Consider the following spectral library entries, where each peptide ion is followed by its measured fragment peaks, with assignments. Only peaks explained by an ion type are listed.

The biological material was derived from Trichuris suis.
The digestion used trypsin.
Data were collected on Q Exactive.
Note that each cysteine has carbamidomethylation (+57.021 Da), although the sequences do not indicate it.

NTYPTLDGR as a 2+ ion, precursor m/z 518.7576
```
74.06	161 T immonium
86.10	977 L/I immonium
112.09	64 R-NH3 immonium
136.08	790 Y immonium
158.09	63 y1-NH3
175.12	337 y1
188.10	242 a2
198.09	214 b2-H2O
199.11	49 int PT
216.10	273 b2
232.14	429 y2
329.68	149 y6^2
347.17	64 y3
361.15	83 b3-H2O
427.22	49 int PTLD
460.25	57 y4
561.30	139 y5
640.34	52 y6-H2O
641.33	55 y6-NH3
658.35	999 y6
821.42	155 y7
```
ID confidence: 99%

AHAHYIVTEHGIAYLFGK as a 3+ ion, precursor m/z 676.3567
```
147.11	205 y1
181.11	301 a2
186.12	116 y2-H2O
204.13	474 y2
209.10	999 b2
249.16	91 int YI-CO
262.13	60 b3-H2O
273.13	77 int HY-CO
277.15	64 int YI
280.14	347 b3
301.13	86 int HY
351.20	367 y3
372.17	197 int AHY
389.20	69 a4
417.20	109 b4
438.23	58 b8-H2O^2
464.29	119 y4
485.25	59 int AHYI
503.28	128 y9^2
552.27	102 a5
580.27	288 b5
608.80	414 b11^2
627.35	114 y5
665.34	286 b12^2
693.35	171 b6
698.39	172 y6
700.86	403 b13^2
782.39	94 b14^2
792.42	111 b7
811.47	66 y7
868.49	274 y8
875.46	78 b8-H2O
1004.49	79 b9-H2O
1005.54	189 y9
1022.51	158 b9
1235.64	84 y11
1334.70	60 y12
1335.70	69 y12 13C
```
ID confidence: 99%

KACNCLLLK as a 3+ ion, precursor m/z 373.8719
```
84.08	565 K-NH3 immonium
86.10	999 L/I immonium
87.06	36 N immonium
101.11	41 a1
129.10	470 y1-H2O
130.09	298 y1-NH3
133.04	162 C(cam) immonium
147.11	534 y1
200.14	37 b2
237.61	76 b4^2
242.19	39 y2-H2O
260.20	260 y2
387.20	30 int CLL
457.19	73 b4-NH3
474.21	69 b4
486.36	73 y4
617.21	57 b5-NH3
634.24	63 b5
```
ID confidence: 99%

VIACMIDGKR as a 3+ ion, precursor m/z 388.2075
```
84.08	216 K-NH3 immonium
86.10	999 L/I immonium
104.05	67 M immonium
133.04	61 C(cam) immonium
175.12	166 y1
185.17	161 a2
213.16	34 b2
360.24	121 y3
440.21	35 y7^2
475.26	84 y4
475.73	28 y8^2
588.35	106 y5
719.39	137 y6
879.42	31 y7
```
ID confidence: 99%

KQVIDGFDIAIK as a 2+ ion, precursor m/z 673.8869
```
101.07	212 Q immonium
120.08	522 F immonium
129.10	999 y1-H2O
130.09	265 y1-NH3
147.11	478 y1
239.15	89 b2-H2O
240.13	159 b2-NH3
257.16	60 b2
260.20	80 y2
331.23	77 y3
356.23	58 b3
444.33	59 y4
763.44	93 y7
878.46	85 y8
903.46	106 b8
991.55	101 y9
1090.62	99 y10
```
ID confidence: 99%